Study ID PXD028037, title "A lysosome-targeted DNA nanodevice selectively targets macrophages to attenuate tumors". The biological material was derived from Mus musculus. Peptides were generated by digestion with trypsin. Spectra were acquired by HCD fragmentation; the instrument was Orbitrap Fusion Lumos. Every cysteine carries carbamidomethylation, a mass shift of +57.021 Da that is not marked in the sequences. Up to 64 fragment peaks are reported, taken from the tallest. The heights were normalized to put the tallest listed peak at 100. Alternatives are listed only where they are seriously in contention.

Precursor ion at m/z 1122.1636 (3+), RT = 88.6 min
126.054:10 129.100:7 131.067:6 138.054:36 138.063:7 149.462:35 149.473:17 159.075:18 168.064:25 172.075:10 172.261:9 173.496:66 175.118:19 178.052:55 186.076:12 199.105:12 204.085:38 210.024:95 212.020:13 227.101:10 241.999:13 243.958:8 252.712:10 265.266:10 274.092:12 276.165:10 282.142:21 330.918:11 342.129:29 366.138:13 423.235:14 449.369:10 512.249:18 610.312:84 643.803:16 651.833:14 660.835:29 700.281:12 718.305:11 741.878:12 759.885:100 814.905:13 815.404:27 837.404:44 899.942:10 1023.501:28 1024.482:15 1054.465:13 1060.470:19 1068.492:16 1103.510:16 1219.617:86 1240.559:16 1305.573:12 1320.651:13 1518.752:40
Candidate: GEPEDTQETQEDGNSTQPTTPVSVNYHFTR [strong, 90%]
Formula: C140H210N40O57
Explained intensity: 46%
Backbone bonds with an ion: 8 of 29
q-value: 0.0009
Protein match: S-adenosylmethionine-dependent nucleotide dehydratase RSAD2 (Rsad2, Q8CBB9)
Protein positions: 53-82
Precursor neutral mass: 3363.469 Da
Residues whose order the peaks leave open: G1-Q17, P18-T19, P21-V22, S23-V24, N25-H27
Peak labels: 159.075 a2, 175.118 y1, 199.105 int. PT, 227.101 int. EP, 276.165 y2, 342.129 int. PED, 423.235 y3, 512.249 y8^2+, 610.312 y10^2+, 651.833 y11-18^2+, 660.835 y11^2+, 759.885 y13^2+, 814.905 y14-18^2+, 815.404 y14-17^2+, 837.404 y6, 1023.501 y8, 1219.617 y10, 1320.651 y11, 1518.752 y13